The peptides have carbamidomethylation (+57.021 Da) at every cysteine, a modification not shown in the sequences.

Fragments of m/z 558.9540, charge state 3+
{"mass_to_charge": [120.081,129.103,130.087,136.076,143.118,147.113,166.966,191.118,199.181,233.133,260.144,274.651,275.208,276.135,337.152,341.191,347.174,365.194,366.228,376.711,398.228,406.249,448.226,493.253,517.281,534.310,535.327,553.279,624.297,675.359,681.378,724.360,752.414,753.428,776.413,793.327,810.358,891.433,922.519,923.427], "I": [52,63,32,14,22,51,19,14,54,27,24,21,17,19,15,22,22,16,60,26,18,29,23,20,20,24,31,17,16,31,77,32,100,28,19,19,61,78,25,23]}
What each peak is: 147.113 (y1 +K), 275.208 (y2 +K), 406.249 (y3 +M), 534.310 (y4 +Q), 681.378 (y5 +F), 341.191 (y5^2), 752.414 (y6 +A), 376.711 (y6^2), 922.519 (y8 +GL), 724.360 (y12^2), 365.194 (b3 +LNH), 493.253 (b4 +Q), 624.297 (b5 +M), 810.358 (b7 +EG), 129.103 (y1-18), 130.087 (y1-17), 517.281 (y4-17), 793.327 (b7-17), 553.279 (precursor-17^3), 260.144 (int. MK), 276.135 (int. FQ), 347.174 (int. AFQ), 120.081 (immonium F)
Best candidate: LNHQMEGLAFQMKK, 0.99
Modified residues: none
Calculated monoisotopic mass: 1673.8382 Da
Mass error: +1.2 ppm
Backbone bonds with an ion: 12 of 13
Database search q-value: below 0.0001
Protein: Apolipoprotein A-IV (Apoa4, P06728)
Location: 234-247
Protein's organism: Mus musculus
Stretches of unproven order: L1-N2

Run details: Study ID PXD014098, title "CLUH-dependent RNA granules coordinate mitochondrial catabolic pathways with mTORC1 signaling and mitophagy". The sample is from Mus musculus. Sample details: material: primary hepatocytes; genotype: liver-specific Cluh knockout. Enzyme: trypsin. Spectra were acquired by HCD fragmentation; the instrument was Q Exactive.